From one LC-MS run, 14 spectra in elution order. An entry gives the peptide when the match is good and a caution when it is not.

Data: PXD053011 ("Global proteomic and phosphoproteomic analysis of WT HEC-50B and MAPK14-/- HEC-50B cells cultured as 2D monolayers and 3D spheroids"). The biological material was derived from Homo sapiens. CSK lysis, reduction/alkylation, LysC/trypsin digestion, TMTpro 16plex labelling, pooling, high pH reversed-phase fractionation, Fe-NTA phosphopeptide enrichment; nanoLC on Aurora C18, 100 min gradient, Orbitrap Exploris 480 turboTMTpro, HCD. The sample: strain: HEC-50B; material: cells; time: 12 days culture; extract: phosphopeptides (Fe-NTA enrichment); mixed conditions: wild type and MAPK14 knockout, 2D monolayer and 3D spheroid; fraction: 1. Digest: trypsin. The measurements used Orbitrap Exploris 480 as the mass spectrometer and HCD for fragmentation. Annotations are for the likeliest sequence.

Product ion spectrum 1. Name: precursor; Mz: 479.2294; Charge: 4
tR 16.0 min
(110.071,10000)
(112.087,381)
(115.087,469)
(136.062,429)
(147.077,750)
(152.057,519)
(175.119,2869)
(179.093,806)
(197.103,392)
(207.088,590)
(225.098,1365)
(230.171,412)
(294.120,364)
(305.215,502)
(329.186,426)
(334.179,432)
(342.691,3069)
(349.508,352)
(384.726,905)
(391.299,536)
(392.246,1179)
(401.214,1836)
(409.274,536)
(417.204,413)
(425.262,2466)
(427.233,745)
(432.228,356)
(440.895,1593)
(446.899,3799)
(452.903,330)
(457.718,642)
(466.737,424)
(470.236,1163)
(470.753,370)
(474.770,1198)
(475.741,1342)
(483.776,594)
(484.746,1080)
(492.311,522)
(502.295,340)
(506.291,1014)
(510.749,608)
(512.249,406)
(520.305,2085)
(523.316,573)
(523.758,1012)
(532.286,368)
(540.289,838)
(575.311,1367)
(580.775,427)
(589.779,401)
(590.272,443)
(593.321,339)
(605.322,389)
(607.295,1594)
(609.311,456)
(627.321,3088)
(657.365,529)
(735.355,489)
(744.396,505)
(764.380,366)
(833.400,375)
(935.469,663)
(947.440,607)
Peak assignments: 110.071 is immonium H, 175.119 is y1, 520.305 is b2, 401.214 is y3, 607.295 is y5-H3PO4, 225.098 is internal HS, 475.741 is b6-H2O²⁺, 392.246 is b1, 470.236 is y4-H3PO4, 484.746 is b6²⁺, 935.469 is y8-H3PO4, 207.088 is internal HS-H2O, 657.365 is b3, 492.311 is a2, 744.396 is b4, 305.215 is cleaved tag, 735.355 is y6-H3PO4, 329.186 is b3²⁺, 197.103 is internal HS-CO, 605.322 is b8²⁺, 112.087 is immonium R-NH3, 532.286 is b7-H2O²⁺, 432.228 is b5-H2O²⁺, 502.295 is b2-H2O
Potential peptides:
- (tmtpro)-SQHSHSIQHS(ph)PER: secure

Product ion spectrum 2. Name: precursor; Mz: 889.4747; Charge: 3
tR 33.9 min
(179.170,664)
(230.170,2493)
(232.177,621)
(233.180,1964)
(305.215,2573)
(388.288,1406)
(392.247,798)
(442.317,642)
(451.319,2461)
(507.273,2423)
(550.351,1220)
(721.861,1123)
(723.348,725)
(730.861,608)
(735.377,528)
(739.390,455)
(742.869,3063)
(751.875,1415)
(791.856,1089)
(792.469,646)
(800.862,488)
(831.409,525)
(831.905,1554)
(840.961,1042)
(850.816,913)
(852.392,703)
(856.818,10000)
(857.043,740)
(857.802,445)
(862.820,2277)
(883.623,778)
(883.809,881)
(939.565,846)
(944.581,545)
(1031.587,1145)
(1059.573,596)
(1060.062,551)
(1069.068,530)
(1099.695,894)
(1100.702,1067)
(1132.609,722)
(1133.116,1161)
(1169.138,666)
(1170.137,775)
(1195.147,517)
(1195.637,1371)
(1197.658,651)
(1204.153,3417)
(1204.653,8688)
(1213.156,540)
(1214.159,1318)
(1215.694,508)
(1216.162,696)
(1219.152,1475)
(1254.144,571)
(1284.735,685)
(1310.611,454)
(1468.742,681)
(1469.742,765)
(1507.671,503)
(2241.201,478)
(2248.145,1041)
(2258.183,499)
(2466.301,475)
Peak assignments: 305.215 is cleaved tag, 451.319 is y1, 507.273 is b2, 550.351 is y4²⁺, 1100.702 is y4+i, 1099.695 is y4, 392.247 is b1, 883.623 is y2, 1469.742 is b8-H3PO4+i, 723.348 is b4, 852.392 is b5, 1468.742 is b8-H3PO4, 442.317 is y2²⁺
Potential peptides:
- (tmtpro)-SDSEEK(tmtpro)S(ph)DSEK(tmtpro)K(tmtpro) selected as M+1: probable

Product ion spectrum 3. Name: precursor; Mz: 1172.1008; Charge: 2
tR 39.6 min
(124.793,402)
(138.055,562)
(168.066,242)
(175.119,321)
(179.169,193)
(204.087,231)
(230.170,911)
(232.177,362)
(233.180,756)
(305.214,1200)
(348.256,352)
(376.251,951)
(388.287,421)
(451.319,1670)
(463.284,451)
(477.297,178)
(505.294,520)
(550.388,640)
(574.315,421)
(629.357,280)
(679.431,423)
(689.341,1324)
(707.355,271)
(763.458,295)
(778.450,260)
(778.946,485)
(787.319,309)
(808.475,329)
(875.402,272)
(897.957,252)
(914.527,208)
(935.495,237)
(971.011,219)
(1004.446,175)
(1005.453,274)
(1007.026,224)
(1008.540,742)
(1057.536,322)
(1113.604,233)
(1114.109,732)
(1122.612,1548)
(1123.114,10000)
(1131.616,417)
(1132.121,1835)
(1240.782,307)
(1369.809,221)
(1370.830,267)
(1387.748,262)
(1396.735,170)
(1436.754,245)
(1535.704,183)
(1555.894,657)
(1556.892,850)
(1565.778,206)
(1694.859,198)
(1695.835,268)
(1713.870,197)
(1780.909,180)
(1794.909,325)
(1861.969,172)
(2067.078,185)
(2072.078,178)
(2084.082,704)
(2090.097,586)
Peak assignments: 1123.114 is prec-H3PO4²⁺+i, 451.319 is y1, 1122.612 is prec-H3PO4²⁺, 689.341 is b4-H3PO4, 305.214 is cleaved tag, 376.251 is b1, 1556.892 is y8+i, 1555.894 is y8, 550.388 is y2, 505.294 is b2, 778.946 is y8²⁺+i, 679.431 is y3, 574.315 is b3-H3PO4, 348.256 is a1, 808.475 is y4, 787.319 is b4, 1240.782 is y5, 1005.453 is b7-H3PO4+i, 875.402 is b6-H3PO4, 778.450 is y8²⁺, 1436.754 is b8-H3PO4, 1369.809 is y6, 1565.778 is b9-H3PO4, 477.297 is a2, 1004.446 is b7-H3PO4
Potential peptides:
- (tmtpro)-AES(ph)DGEEK(tmtpro)EEVK(tmtpro) selected as M+1: secure

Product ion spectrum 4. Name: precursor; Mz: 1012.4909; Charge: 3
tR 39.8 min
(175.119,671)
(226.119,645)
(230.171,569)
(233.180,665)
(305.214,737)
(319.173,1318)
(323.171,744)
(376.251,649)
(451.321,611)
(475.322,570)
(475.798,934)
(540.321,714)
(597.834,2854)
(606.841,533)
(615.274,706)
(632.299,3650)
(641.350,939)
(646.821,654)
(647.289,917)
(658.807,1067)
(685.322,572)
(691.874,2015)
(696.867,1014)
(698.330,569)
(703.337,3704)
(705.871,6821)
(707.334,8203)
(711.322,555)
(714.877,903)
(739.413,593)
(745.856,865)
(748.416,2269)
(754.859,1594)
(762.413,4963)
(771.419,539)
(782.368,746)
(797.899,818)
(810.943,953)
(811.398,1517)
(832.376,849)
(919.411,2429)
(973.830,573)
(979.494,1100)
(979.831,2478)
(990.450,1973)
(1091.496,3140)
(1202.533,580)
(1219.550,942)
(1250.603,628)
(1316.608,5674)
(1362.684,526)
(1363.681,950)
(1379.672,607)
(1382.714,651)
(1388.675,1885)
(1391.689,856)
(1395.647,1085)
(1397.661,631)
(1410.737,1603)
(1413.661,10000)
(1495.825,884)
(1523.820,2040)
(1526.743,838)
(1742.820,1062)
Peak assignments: 1413.661 is y14, 707.334 is y14²⁺, 705.871 is b8-H3PO4²⁺, 1316.608 is y13, 762.413 is b9-H3PO4²⁺, 703.337 is y7, 632.299 is y6, 1091.496 is y11, 597.834 is b6-H3PO4²⁺, 979.831 is prec-H3PO4³⁺+i, 919.411 is y9, 1523.820 is b9-H3PO4, 990.450 is y10, 1410.737 is b8-H3PO4, 754.859 is b8²⁺, 811.398 is b9²⁺, 319.173 is y3, 979.494 is prec-H3PO4³⁺, 1395.647 is y14-H2O, 658.807 is y13²⁺, 1742.820 is y17, 810.943 is b10-H3PO4²⁺, 1219.550 is y12, 641.350 is b7-H3PO4²⁺, 475.798 is b4-H3PO4²⁺, 745.856 is b8-H2O²⁺, 832.376 is y8, 1526.743 is y15, 323.171 is internal PPQ, 305.214 is cleaved tag, 540.321 is b5-H3PO4²⁺, 615.274 is y6-NH3, 175.119 is y1, 646.821 is b6²⁺, 226.119 is internal PQ, 1250.603 is b18²⁺, 1379.672 is b7, 1202.533 is y12-NH3, 685.322 is y7-H2O, 698.330 is y14-H2O²⁺
Potential peptides:
- (tmtpro)-GSK(tmtpro)S(ph)EDSELPPQTASEAPSEGSR selected as M+1: uncertain
- (tmtpro)-GS(ph)K(tmtpro)SEDSELPPQTASEAPSEGSR selected as M+1: uncertain

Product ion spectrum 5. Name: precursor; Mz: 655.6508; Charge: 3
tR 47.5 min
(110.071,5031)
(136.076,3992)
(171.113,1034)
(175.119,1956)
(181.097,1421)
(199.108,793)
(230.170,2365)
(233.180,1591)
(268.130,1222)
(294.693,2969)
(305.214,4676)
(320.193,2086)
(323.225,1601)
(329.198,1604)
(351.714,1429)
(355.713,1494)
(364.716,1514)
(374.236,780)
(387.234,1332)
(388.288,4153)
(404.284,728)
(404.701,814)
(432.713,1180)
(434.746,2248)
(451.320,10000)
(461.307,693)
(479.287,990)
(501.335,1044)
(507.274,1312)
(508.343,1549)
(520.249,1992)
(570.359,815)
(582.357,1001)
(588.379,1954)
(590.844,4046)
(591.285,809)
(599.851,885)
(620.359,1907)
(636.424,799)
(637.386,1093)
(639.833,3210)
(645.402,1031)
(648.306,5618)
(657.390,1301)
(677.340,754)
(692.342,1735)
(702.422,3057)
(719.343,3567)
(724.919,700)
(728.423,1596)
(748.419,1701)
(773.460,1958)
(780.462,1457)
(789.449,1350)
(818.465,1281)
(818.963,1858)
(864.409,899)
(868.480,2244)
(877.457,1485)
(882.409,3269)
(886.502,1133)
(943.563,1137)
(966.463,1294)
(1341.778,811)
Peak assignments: 648.306 is y8, 305.214 is cleaved tag, 136.076 is immonium Y, 719.343 is y9, 882.409 is y10, 520.249 is y6, 175.119 is y1, 728.423 is b5-H3PO4, 657.390 is b4-H3PO4, 966.463 is b7-H2O, 886.502 is b7-H3PO4, 501.335 is b2, 570.359 is b3-H2O, 591.285 is y7
Potential peptides:
- (tmtpro)-PVSS(ph)AASVYAGAGGSGSR: favoured
- (tmtpro)-PVS(ph)SAASVYAGAGGSGSR: outside chance

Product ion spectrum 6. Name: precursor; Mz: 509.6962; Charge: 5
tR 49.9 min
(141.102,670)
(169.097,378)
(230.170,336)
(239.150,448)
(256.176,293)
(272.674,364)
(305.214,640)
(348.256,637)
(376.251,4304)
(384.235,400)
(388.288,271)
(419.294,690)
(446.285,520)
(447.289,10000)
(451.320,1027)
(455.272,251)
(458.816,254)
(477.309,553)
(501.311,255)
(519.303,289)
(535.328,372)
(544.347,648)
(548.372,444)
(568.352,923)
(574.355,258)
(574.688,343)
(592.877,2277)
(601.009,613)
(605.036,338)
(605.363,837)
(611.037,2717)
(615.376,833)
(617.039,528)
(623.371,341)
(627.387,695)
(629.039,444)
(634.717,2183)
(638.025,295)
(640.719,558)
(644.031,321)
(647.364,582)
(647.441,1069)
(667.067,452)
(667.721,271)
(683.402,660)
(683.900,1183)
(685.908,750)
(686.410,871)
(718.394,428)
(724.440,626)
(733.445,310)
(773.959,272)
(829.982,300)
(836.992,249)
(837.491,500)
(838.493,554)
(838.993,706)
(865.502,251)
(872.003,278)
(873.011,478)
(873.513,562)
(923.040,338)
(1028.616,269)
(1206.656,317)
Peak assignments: 447.289 is b2, 376.251 is b1, 592.877 is y8²⁺, 647.441 is y3, 451.320 is y1, 615.376 is b4, 627.387 is y9-H3PO4²⁺, 419.294 is a2, 141.102 is internal AP-CO, 305.214 is cleaved tag, 348.256 is a1, 724.440 is y11-H3PO4²⁺, 601.009 is y13³⁺, 384.235 is internal QVR, 169.097 is internal AP, 256.176 is internal VR, 458.816 is y5²⁺, 455.272 is internal AQVR
Potential peptides:
- (tmtpro)-AAPAQVRPPS(ph)PGNIRPVK(tmtpro) selected as M+1: secure

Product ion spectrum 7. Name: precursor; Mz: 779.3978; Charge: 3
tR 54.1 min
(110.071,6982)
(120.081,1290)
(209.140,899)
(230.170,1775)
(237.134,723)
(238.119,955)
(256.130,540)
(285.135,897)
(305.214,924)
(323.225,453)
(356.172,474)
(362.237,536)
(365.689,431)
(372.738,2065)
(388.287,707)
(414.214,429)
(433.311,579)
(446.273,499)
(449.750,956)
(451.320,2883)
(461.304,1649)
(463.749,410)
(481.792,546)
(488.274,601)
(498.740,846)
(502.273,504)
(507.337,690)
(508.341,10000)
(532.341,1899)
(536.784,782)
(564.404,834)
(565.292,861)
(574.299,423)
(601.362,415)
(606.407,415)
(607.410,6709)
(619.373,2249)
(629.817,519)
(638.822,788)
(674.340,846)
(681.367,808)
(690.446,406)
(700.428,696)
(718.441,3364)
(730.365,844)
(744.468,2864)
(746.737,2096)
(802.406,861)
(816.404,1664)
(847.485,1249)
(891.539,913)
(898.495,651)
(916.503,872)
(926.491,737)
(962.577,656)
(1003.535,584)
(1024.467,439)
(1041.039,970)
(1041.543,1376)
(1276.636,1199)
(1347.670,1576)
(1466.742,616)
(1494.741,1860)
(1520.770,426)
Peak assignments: 508.341 is y2, 110.071 is immonium H, 607.410 is y3, 718.441 is b5, 451.320 is y1, 744.468 is y4, 619.373 is b4, 746.737 is prec-H3PO4³⁺, 372.738 is y4²⁺, 532.341 is b3, 1494.741 is b13-H3PO4, 816.404 is b14-H3PO4²⁺, 461.304 is b2, 1347.670 is b12-H3PO4, 120.081 is immonium F, 847.485 is b6, 1276.636 is b11-H3PO4, 305.214 is cleaved tag, 891.539 is y5, 209.140 is internal HV-CO, 285.135 is internal FH, 916.503 is b7-H3PO4, 237.134 is internal HV, 700.428 is b5-H2O, 962.577 is y6, 1003.535 is b8-H3PO4, 433.311 is a2, 481.792 is y6²⁺, 362.237 is b1, 446.273 is y5²⁺, 356.172 is internal AFH, 1520.770 is y12-H3PO4, 601.362 is b4-H2O, 690.446 is a5
Potential peptides:
- (tmtpro)-GVASVES(ph)SSGEAFHVGK(tmtpro): uncertain
- (tmtpro)-GVASVESS(ph)SGEAFHVGK(tmtpro): outside chance
- (tmtpro)-GVASVESSS(ph)GEAFHVGK(tmtpro): outside chance

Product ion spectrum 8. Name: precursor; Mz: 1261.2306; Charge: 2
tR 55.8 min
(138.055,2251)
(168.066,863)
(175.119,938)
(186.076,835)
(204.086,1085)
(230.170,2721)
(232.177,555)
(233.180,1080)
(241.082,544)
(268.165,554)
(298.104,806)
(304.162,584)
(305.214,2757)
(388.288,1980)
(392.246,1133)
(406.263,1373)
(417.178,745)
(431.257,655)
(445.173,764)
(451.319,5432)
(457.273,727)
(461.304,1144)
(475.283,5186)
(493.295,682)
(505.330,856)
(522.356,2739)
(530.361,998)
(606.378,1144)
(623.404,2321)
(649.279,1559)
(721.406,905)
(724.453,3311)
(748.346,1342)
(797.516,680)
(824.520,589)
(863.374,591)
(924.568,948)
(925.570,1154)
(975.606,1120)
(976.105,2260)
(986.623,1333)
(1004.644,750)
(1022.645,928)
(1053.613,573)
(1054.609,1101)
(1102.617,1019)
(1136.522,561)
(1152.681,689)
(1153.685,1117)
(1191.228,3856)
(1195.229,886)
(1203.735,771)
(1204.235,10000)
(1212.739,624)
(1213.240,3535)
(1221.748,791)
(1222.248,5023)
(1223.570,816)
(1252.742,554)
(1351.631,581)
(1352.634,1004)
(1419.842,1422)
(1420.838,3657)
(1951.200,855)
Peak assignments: 451.319 is y1, 475.283 is b2-H3PO4, 724.453 is y4, 305.214 is cleaved tag, 522.356 is y2, 623.404 is y3, 1419.842 is y11, 406.263 is b1, 606.378 is y3-NH3, 1102.617 is b4, 924.568 is y6, 505.330 is y2-NH3, 1004.644 is b4-H3PO4, 1152.681 is y8, 797.516 is internal PK(tmtpro)PAV, 1053.613 is y7, 268.165 is internal PAV
Potential peptides:
- (tmtpro)-TS(ph)PK(tmtpro)PAVVETVTTAK(tmtpro): secure

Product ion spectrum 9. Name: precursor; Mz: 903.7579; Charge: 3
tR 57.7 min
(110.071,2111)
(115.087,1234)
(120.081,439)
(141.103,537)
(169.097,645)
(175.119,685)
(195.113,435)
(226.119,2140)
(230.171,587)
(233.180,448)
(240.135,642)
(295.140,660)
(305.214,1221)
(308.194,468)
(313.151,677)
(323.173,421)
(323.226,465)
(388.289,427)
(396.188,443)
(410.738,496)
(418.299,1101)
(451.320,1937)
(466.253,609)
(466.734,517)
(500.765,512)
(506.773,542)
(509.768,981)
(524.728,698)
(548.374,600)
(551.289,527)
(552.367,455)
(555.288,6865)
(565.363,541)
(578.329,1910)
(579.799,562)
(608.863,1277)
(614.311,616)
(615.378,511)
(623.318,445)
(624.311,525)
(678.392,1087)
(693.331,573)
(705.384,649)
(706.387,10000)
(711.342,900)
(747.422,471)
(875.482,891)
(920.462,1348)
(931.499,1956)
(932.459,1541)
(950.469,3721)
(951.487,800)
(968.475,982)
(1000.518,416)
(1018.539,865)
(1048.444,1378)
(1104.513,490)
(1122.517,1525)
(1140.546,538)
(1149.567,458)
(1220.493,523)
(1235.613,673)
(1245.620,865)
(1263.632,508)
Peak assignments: 706.387 is b3, 555.288 is y5, 950.469 is y10-H3PO4, 226.119 is internal QP, 931.499 is b5, 578.329 is b2, 1122.517 is y12-H3PO4, 1048.444 is y10, 305.214 is cleaved tag, 418.299 is b1, 678.392 is a3, 711.342 is y7-H3PO4, 1018.539 is b6, 1245.620 is b9-H2O, 524.728 is y10²⁺, 175.119 is y1, 313.151 is internal PQS, 295.140 is internal PQS-H2O, 169.097 is internal PA, 240.135 is internal PAA, 141.103 is internal PA-CO, 624.311 is y6-H3PO4, 1220.493 is y12, 1263.632 is b9, 195.113 is internal PP, 1000.518 is b6-H2O
Potential peptides:
- (tmtpro)-LC(cam)QPQSTGSLLGDPAASS(ph)PPGER: probable

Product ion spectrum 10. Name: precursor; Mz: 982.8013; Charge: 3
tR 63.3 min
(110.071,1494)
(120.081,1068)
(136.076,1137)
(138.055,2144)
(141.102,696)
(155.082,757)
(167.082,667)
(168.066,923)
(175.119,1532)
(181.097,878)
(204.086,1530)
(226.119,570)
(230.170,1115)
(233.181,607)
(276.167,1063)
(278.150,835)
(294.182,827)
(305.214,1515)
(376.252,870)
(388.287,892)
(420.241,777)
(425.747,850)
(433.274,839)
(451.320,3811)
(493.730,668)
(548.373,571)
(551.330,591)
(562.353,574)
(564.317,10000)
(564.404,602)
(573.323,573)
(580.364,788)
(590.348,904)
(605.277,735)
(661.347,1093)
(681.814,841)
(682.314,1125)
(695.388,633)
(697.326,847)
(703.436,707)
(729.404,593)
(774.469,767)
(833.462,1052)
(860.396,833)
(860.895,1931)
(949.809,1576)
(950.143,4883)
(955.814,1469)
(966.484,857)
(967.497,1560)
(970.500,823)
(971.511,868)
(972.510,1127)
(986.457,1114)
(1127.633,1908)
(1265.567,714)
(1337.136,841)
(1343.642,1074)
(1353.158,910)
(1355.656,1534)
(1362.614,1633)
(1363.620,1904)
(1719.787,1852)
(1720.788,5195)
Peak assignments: 564.317 is b7-H3PO4²⁺, 1720.788 is y18+i, 860.895 is y18²⁺+i, 1127.633 is b7-H3PO4, 1363.620 is y15+i, 1719.787 is y18, 1362.614 is y15, 175.119 is y1, 305.214 is cleaved tag, 136.076 is immonium Y, 682.314 is y15²⁺+i, 120.081 is immonium F, 833.462 is b4-NH3, 425.747 is b4²⁺, 697.326 is y7, 681.814 is y15²⁺, 433.274 is b1, 860.396 is y18²⁺, 1265.567 is y14
Potential peptides:
- (tmtpro)-QNFRPPT(ph)PPYPGPGGGGWGSGSSFR selected as M+2: probable

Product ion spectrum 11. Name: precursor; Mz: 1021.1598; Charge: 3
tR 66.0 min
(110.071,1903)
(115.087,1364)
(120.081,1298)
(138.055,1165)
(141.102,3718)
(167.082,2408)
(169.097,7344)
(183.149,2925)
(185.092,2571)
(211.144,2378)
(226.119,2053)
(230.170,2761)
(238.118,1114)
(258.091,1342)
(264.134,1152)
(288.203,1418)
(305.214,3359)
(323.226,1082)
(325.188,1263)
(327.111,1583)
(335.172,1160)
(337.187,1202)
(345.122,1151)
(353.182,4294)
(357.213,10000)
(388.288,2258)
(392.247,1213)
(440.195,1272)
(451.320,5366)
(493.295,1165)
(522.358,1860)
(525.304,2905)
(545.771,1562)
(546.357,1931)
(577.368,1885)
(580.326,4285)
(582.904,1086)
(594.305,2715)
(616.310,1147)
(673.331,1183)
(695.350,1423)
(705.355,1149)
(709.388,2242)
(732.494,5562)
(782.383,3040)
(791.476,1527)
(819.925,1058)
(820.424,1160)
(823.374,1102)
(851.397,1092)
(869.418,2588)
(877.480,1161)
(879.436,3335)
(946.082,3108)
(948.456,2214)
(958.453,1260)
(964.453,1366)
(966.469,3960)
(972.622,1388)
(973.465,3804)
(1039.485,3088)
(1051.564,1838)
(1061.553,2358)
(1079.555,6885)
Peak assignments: 357.213 is y4, 1079.555 is b8, 353.182 is internal SPAP, 580.326 is b3, 966.469 is b7, 305.214 is cleaved tag, 879.436 is b6, 525.304 is y6, 1061.553 is b8-H2O, 709.388 is y8, 948.456 is b7-H2O, 226.119 is internal PAG, 1051.564 is a8, 327.111 is internal PC(cam)S-H2O, 392.247 is b1, 337.187 is internal PAPA, 493.295 is b2, 877.480 is y10, 345.122 is internal PC(cam)S
Potential peptides:
- (tmtpro)-STSPSDSLPC(cam)SLAGSPAPS(ph)PAPSPAPAGL selected as M+1: favoured
- (tmtpro)-STSPSDSLPC(cam)SLAGS(ph)PAPSPAPSPAPAGL selected as M+1: outside chance

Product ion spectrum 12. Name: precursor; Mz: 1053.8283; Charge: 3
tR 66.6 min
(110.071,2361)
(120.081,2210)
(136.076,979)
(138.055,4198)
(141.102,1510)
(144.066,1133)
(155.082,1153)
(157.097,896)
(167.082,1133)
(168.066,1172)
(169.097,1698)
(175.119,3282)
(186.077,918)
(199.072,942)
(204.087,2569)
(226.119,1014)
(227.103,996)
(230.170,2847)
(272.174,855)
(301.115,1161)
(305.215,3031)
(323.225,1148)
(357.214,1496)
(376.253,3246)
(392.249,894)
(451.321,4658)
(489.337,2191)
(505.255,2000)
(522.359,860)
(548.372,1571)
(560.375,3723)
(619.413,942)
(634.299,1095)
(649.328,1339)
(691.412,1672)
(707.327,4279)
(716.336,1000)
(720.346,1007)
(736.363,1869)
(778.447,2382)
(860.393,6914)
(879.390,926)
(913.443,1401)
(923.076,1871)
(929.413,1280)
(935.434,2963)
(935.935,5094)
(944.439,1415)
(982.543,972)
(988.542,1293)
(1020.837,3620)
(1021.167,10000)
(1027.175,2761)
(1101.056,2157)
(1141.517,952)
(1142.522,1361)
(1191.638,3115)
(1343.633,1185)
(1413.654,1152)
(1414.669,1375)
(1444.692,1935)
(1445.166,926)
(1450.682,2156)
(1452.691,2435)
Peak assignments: 1021.167 is prec-H3PO4³⁺+i, 860.393 is y7, 935.935 is y16-H3PO4²⁺+i, 707.327 is y12-H3PO4²⁺, 560.375 is b3, 1020.837 is prec-H3PO4³⁺, 175.119 is y1, 376.253 is b1, 1191.638 is b9, 305.215 is cleaved tag, 935.434 is y16-H3PO4²⁺, 778.447 is b5, 489.337 is b2, 1101.056 is b18-H3PO4²⁺, 505.255 is y4, 691.412 is b4, 1414.669 is y12-H3PO4+i, 929.413 is y8-H3PO4, 301.115 is internal GQD, 1413.654 is y12-H3PO4, 634.299 is y5
Potential peptides:
- (tmtpro)-AIAMSLGQDIPMDQRAES(ph)PEEVAC(cam)R selected as M+1: secure

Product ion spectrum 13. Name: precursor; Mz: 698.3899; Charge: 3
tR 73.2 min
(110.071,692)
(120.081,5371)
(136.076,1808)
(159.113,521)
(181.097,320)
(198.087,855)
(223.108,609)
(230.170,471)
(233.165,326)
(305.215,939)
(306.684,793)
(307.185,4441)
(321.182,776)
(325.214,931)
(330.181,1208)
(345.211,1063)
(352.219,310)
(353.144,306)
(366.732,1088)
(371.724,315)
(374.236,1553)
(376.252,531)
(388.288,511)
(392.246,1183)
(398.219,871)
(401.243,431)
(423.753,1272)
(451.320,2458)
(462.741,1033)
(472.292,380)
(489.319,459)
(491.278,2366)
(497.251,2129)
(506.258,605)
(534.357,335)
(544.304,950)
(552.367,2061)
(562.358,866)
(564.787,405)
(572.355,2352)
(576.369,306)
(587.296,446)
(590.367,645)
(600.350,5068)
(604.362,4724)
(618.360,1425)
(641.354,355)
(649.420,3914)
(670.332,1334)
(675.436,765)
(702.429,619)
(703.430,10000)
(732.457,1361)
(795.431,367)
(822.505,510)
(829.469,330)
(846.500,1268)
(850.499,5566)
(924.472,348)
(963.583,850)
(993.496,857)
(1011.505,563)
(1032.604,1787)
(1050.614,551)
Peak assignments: 703.430 is b4, 850.499 is b5, 120.081 is immonium F, 604.362 is b3, 649.420 is y3, 451.320 is y1, 491.278 is b2, 552.367 is y2, 1032.604 is b7-H2O, 732.457 is y4-H3PO4, 423.753 is y5-H3PO4²⁺, 846.500 is y5-H3PO4, 366.732 is y4-H3PO4²⁺, 305.215 is cleaved tag, 325.214 is y3²⁺, 963.583 is b6, 675.436 is a4, 1050.614 is b7, 376.252 is b1, 822.505 is a5, 534.357 is y2-H2O, 576.369 is a3
Potential peptides:
- (tmtpro)-ADLVFISVNT(ph)PTK(tmtpro): secure

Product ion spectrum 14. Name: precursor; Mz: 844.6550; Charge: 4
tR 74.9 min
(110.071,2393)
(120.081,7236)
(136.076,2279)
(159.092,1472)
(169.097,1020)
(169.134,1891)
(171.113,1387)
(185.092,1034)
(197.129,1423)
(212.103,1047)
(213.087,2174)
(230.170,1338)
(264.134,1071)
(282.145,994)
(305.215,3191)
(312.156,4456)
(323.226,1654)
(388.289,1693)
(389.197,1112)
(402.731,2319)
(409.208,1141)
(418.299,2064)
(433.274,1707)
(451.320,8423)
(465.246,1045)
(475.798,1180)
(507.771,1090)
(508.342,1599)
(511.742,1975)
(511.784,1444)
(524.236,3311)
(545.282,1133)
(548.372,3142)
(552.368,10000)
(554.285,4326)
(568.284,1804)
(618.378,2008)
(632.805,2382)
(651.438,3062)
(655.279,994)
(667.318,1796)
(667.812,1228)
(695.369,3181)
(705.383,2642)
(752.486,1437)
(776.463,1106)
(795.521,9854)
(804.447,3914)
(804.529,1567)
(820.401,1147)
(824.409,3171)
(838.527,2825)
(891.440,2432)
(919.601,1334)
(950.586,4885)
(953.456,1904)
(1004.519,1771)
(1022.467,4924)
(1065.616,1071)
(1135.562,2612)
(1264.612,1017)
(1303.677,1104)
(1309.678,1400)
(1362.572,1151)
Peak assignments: 552.368 is y2, 451.320 is y1, 120.081 is immonium F, 1022.467 is b6-H3PO4, 950.586 is y6, 312.156 is internal DPV, 524.236 is internal PDPVD, 305.215 is cleaved tag, 695.369 is b3, 824.409 is b4, 651.438 is y3, 1135.562 is b7-H3PO4, 953.456 is b5, 433.274 is b1, 752.486 is y4, 475.798 is y6²⁺, 1362.572 is b8, 409.208 is internal PDPV, 1065.616 is y7, 1264.612 is b8-H3PO4
Potential peptides:
- (tmtpro)-QFDEES(ph)LESFSSMPDPVDPTTVTK(tmtpro) selected as M+1: secure